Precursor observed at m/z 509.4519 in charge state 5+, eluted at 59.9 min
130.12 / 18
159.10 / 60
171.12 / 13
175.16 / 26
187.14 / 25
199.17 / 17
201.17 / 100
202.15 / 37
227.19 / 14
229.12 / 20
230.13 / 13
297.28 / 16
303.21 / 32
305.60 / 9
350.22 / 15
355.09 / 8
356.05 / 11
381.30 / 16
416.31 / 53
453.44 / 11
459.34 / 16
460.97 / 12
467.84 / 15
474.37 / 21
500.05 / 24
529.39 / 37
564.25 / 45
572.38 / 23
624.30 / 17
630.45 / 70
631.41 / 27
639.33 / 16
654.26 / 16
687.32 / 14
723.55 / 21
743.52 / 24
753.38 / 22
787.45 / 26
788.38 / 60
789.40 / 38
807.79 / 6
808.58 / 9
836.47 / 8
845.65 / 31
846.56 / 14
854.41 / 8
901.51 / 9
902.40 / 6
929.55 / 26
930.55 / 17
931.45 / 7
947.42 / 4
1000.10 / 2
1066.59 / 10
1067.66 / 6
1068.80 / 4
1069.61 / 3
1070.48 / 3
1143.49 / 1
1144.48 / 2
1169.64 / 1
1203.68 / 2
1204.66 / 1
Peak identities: y1 +R = 175.16, y2 +Q = 303.21, y3 +L = 416.31, y4 +L = 529.39, y5 +T = 630.45, y6 +I = 743.52, y7 +W = 929.55, y8 +H = 1066.59, y9 +H = 1203.68, y13^2 = 845.65, y13^3 = 564.25, b3 +VLH = 350.22, b4^2 +C = 227.19, b7 +NAD = 753.38, b8 +T = 854.41, b14^2 = 807.79, y11-18^2 = 723.55, b8-18 or y13-18^2 = 836.47, W immonium = 159.10, y5 M+1 = 631.41, y7 M+1 = 930.55, y8 M+1 = 1067.66, y9 M+1 = 1204.66
ID: VLHCNADTPEEMHHWITLLQR
Estimated confidence: 0.99
Also possible: none in contention
Theoretical neutral mass: 2542.2209 Da; Precursor error: +0.9 ppm; Matched intensity: 45%; Cleavages seen: 13 of 20; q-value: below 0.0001; From protein: Unconventional myosin-X (Myo10, F8VQB6); Precursor neutral mass: 2542.223 Da

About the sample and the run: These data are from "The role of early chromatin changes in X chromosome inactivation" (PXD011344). The sample comes from Mus musculus. Recorded for this sample: strain: TX1072 female embryonic stem cell line or derived clone; material: embryonic stem cell nuclear extract; extract: anti-FLAG immunoprecipitation, on-bead digest. Enzyme: trypsin. Precursors were fragmented using HCD; instrument: Orbitrap Fusion. Fragment m/z values are accurate only to about 0.5.